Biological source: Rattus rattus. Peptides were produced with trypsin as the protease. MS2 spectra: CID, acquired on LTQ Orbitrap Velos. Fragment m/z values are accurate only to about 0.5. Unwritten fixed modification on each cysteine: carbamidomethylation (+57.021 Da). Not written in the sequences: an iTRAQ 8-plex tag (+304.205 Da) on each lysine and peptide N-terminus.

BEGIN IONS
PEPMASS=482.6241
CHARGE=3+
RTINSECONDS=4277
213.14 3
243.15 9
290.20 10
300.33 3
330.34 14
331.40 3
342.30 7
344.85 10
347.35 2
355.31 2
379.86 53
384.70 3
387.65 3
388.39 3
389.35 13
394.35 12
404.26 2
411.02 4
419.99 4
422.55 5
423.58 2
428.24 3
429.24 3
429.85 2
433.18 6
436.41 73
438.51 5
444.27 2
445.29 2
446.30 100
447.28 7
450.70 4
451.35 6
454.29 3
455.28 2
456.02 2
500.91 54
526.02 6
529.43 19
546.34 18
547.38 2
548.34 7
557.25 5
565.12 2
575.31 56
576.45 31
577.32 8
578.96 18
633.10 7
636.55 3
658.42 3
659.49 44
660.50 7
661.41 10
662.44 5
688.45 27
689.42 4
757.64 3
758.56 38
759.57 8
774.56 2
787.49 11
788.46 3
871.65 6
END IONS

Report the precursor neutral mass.
1444.850 Da, where the mass equals 3 times (m/z − 1.00728).

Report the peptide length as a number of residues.
11 amino acid residues.

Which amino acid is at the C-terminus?
Arginine, R.

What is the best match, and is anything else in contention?
GALIVLEGVDR
Certainty: 99%

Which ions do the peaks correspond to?
290.20 = y2 | 389.35 = y3 | 446.30 = y4 | 575.31 = y5 | 688.45 = y6 | 344.85 = y6++ | 787.49 = y7 | 394.35 = y7++ | 546.34 = b3 | 659.49 = b4 | 330.34 = b4++ | 758.56 = b5 | 379.86 = b5++ | 871.65 = b6 | 436.41 = b6++ | 500.91 = b7++ | 529.43 = b8++ | 578.96 = b9++ | 428.24 = y4-H2O | 429.24 = y4-NH3 | 447.28 = y4 13C | 547.38 = b3 13C | 660.50 = b4 13C | 689.42 = y6 13C | 759.57 = b5 13C | 788.46 = y7 13C

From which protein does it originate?
dTMP kinase (Dtymk, A0ABK0L3Q7, Rattus norvegicus), residues 130 to 140.

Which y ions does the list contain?
y2, y3, y4, y5, y6 and y7.

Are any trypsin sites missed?
No missed cleavages.